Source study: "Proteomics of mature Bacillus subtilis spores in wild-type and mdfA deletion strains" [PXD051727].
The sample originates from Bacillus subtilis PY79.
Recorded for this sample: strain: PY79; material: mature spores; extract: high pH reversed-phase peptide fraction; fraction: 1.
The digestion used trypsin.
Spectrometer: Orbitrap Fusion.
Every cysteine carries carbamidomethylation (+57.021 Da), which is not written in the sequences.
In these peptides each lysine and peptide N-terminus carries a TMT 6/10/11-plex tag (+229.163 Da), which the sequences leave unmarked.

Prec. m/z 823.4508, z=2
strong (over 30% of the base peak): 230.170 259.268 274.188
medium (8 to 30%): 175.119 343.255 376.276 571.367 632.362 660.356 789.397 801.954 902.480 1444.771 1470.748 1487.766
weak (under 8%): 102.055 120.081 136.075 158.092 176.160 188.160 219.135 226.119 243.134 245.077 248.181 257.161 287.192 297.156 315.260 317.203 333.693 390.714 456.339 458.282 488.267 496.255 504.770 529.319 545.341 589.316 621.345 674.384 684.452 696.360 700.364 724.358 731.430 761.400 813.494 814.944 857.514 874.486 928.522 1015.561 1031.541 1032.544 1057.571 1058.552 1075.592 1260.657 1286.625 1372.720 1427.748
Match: GSNTAEILLEDVR 99%
Chemical formula: C67[13C]4H121N18[15N]O25
Calculated mass: 1644.8886 Da
Precursor error: -0.9 ppm
Bond coverage: 9 of 12
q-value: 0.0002
Source protein: Probable acyl-CoA dehydrogenase YngJ (yngJ, O34421)
Matched peaks: 102.055 = E immonium, 158.092 = y1-NH3, 175.119 = y1, 230.170 = cleaved tag, 257.161 = y2-NH3, 274.188 = y2, 287.192 = b1, 488.267 = b3, 589.316 = b4, 632.362 = a5, 660.356 = b5, 761.400 = a6, 789.397 = b6, 814.944 = precursor-NH3++, 857.514 = y7, 874.486 = a7, 902.480 = b7, 1015.561 = b8, 1372.720 = b11